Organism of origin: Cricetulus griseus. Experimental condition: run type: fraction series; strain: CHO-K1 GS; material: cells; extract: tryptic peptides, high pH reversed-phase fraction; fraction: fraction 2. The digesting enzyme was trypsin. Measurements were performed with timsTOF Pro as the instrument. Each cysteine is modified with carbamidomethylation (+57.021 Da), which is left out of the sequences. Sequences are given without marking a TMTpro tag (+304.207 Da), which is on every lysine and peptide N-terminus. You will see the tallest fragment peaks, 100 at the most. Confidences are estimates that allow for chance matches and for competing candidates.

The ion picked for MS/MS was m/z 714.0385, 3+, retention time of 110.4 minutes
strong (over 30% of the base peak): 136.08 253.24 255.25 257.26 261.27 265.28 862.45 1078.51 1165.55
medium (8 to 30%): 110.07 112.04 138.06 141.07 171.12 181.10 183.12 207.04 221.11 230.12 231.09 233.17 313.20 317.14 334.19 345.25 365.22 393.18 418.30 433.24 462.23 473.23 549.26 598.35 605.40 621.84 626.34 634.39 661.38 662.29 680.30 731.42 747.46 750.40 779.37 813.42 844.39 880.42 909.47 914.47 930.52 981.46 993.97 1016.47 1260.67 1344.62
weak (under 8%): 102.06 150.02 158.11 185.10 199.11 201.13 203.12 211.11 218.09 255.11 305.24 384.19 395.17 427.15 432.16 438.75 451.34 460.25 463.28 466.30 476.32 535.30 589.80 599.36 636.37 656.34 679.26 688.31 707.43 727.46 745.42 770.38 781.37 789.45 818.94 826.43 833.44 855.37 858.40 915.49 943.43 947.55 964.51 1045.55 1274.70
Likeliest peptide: LGTGNDLSPTTVMSEGTR
Est. probability: 90%
Modified residues: only the fixed ones | Elemental formula: C82[13C]7H151N23[15N]2O33S | Matched intensity: 19% | Bond coverage: 10 of 17 | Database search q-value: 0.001 | Species: Cricetulus griseus | Neutral mass: 2139.094 Da | Termini: one end was not made by the enzyme | Order taken from the database: G2-D6, E15-R18
Peak identities:
* 102.06 = imm E
* 418.30 = b1
* 462.23 = y4
* 549.26 = y5
* 662.29 = y6-H2O
* 680.30 = y6
* 779.37 = y7
* 862.45 = b6
* 880.42 = y8
* 981.46 = y9
* 1045.55 = b8-NH3
* 1078.51 = y10
* 1165.55 = y11
* 1260.67 = b10